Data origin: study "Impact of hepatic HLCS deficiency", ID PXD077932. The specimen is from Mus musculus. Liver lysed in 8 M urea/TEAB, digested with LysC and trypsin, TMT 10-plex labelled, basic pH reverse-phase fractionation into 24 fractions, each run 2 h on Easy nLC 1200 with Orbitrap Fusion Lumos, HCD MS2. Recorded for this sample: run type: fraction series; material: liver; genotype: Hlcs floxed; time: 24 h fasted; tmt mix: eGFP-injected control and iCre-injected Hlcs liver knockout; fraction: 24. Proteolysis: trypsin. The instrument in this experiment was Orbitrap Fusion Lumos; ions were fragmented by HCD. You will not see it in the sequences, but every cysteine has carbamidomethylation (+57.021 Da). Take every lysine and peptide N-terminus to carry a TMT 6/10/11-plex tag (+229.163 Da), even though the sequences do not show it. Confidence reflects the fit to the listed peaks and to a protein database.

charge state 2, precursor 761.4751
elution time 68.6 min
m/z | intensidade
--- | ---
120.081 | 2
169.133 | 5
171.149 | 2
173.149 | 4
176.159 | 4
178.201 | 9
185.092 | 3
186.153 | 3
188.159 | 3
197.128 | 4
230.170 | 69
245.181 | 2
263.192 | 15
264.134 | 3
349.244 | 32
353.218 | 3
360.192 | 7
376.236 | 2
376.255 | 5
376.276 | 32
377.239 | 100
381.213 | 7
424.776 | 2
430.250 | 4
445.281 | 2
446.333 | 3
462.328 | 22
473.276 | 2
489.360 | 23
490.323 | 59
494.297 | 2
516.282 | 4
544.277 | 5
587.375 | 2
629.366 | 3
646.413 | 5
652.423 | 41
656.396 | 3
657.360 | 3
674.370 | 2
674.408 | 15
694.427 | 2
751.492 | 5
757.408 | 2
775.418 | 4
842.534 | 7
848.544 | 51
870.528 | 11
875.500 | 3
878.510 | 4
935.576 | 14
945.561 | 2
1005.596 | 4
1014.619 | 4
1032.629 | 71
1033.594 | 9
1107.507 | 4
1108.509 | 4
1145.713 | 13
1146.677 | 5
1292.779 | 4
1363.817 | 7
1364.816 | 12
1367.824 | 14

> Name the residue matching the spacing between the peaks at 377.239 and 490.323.
The gap amounts to 113.084; the matching residue is leucine or isoleucine (L/I) at residue mass 113.084.

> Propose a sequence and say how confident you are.
FLPSPVYLK, 0.99

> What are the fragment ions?
y1	376.276
y2	489.360
y3	652.423
y4	751.492
y5	848.544
y5++	424.776
y6	935.576
y7	1032.629
y8	1145.713
b1	377.239
b2	490.323
b3	587.375
b4	674.408
b6	870.528
b7	1033.594
b8	1146.677
y7-H2O	1014.619
b4-H2O	656.396
a1	349.244
a2	462.328
a4	646.413
a6	842.534
a7	1005.596
PV-CO internal	169.133
PS internal	185.092
PV internal	197.128
PVY internal	360.192
PSPV internal	381.213
PVYL internal	473.276
PSPVY internal	544.277
PSPVYL internal	657.360
Imm-F	120.081
cleaved tag	230.170

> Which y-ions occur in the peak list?
y1, y2, y3, y4, y5, y6, y7 and y8.

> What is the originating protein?
Glutathione S-transferase Mu 6 (Gstm6, O35660), residues 203 to 211.